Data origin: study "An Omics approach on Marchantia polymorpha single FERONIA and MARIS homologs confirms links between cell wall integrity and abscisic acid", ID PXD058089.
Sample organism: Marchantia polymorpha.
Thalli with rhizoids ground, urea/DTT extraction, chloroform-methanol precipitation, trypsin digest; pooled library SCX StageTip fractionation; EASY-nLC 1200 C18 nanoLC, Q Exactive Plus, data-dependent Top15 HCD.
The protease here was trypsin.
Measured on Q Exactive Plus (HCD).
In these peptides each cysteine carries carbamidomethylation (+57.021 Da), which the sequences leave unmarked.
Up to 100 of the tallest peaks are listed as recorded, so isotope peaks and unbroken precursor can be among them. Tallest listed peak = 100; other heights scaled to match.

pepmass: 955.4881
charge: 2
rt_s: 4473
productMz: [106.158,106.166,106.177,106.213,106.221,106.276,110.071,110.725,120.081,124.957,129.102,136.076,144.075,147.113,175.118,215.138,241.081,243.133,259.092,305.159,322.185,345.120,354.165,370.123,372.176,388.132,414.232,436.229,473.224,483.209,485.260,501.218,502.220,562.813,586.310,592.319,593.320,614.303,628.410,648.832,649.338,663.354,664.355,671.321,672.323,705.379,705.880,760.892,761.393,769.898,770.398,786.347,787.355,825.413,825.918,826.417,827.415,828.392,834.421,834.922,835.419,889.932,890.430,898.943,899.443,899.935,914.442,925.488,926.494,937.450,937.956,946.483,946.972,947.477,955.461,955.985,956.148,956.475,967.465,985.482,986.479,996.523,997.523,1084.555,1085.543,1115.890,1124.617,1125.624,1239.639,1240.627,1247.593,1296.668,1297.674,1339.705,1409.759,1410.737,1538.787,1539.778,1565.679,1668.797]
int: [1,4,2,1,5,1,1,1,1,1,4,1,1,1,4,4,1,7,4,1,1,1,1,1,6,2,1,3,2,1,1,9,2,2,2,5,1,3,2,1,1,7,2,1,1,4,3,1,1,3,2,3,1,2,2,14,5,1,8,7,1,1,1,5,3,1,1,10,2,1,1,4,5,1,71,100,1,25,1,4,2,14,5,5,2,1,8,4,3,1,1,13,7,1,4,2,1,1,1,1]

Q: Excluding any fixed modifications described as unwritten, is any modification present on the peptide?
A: No reportable modification.

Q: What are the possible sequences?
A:
- IEEELGDKAVYAGVNFR	almost certain

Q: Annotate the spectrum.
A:
- 996.52: y(9)
- 826.42: y(7)
- 1296.67: y(12)
- 925.49: y(8)
- 501.22: b(4)
- 834.42: y(15)²⁺
- 1124.62: y(10)
- 243.13: b(2)
- 834.92: y(15)²⁺ isotope
- 1297.67: y(12) isotope
- 663.35: y(6)
- 372.18: b(3)
- 997.52: y(9) isotope
- 592.32: y(5)
- 946.97: precursor-NH3²⁺
- 1084.56: b(10)
- 898.94: y(16)²⁺
- 827.42: y(7) isotope
- 705.38: y(13)²⁺
- 175.12: y(1)
- 259.09: internal EE
- 985.48: b(9)
- 946.48: precursor-H2O²⁺
- 1125.62: y(10) isotope
- 215.14: a(2)
- 1409.76: y(13)
- 436.23: y(3)
- 899.44: y(16)²⁺ isotope
- 1239.64: y(11)
- 705.88: y(13)²⁺ isotope
- 769.90: y(14)²⁺
- 614.30: b(5)
- 786.35: b(7)
- 388.13: internal EEE
- 926.49: y(8) isotope
- 502.22: b(4) isotope
- 825.92: y(15)-H2O²⁺ isotope
- 664.36: y(6) isotope
- 825.41: y(15)-H2O²⁺
- 770.40: y(14)²⁺ isotope
- 986.48: b(9) isotope
- 473.22: a(4)
- 586.31: a(5)
- 562.81: y(10)²⁺
- 354.17: b(3)-H2O
- 593.32: y(5) isotope
- 483.21: b(4)-H2O
- 947.48: precursor-NH3²⁺ isotope
- 370.12: internal EEE-H2O
- 414.23: internal LGDK
- 136.08: immonium Y
- 889.93: y(16)-H2O²⁺
- 1538.79: y(14)
- 890.43: y(16)-H2O²⁺ isotope
- 914.44: b(8)
- 649.34: y(12)²⁺ isotope
- 241.08: internal EE-H2O
- 835.42: y(15)²⁺ 2nd isotope
- 761.39: y(14)-NH3²⁺
- 967.47: b(9)-H2O
- 120.08: immonium F
- 671.32: b(6)
- 648.83: y(12)²⁺
- 760.89: y(14)-H2O²⁺
- 1539.78: y(14) isotope
- 672.32: b(6) isotope
- 787.36: b(7) isotope
- 305.16: y(2)-NH3
- 322.19: y(2)